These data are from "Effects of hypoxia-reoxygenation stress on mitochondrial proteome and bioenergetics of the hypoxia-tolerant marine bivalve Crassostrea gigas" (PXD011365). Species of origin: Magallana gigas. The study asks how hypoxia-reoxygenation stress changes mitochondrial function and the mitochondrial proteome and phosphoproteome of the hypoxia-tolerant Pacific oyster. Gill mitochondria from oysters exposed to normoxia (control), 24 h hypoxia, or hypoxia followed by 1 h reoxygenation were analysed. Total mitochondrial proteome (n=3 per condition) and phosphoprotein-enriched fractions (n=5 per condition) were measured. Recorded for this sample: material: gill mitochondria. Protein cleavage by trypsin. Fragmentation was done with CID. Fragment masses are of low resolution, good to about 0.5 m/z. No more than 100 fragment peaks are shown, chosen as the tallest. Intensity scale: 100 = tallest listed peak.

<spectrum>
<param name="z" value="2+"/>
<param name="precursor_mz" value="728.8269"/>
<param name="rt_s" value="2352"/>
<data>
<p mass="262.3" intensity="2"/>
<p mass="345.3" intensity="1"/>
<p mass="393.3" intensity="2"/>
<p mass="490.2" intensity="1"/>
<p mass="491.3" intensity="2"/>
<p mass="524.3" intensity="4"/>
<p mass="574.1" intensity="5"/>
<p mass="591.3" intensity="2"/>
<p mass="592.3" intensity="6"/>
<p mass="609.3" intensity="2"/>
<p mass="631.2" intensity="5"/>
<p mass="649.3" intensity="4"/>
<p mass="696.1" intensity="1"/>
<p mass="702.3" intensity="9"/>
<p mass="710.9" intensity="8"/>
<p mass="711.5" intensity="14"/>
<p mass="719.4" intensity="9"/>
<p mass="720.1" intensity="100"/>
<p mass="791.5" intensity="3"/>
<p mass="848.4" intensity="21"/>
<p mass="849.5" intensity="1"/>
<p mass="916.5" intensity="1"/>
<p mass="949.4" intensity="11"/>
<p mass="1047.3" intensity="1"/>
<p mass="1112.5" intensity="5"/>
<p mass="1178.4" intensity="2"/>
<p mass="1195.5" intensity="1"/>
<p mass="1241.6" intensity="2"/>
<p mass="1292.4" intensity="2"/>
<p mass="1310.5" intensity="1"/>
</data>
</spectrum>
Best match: QSEYTGAPVMMDK
Probability: 0.99
Mods: none; Chemical formula: C61H97N15O22S2; Precursor mass error: +1.3 ppm; Matched intensity: 79%; Bond coverage: 7 of 12; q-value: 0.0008; Precursor neutral mass: 1455.639 Da
Ions assigned: 720.1 p-H2O++, 848.4 y8, 949.4 y9, 719.4 b7-H2O, 702.3 y6-H2O, 592.3 b5-NH3, 1112.5 y10, 649.3 b6-NH3, 524.3 y4, 791.5 y7, 1241.6 y11, 393.3 y3, 609.3 b5, 591.3 b5-H2O, 849.5 y8 M+1